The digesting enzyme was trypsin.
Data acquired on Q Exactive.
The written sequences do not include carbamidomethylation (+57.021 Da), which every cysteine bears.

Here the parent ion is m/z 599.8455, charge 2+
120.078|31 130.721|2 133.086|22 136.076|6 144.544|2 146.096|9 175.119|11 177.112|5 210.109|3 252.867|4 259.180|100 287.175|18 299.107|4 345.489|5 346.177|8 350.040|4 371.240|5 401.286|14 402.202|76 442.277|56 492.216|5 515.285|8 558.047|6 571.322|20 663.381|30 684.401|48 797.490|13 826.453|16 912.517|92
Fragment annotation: immonium F (120.078), a1 (146.096), y1 (175.119), a2 (259.180), b2 (287.175), b3 (402.202), y4 (442.277), b4 (515.285), y5 (571.322), y6 (684.401), y7 (797.490), y8 (912.517)
Interpretation: (+26)-FLDLLEPLGR (confidence 85%)
Monoisotopic mass: 1197.6758 Da; Intensity explained: 77%; Observed mass: 1197.676 Da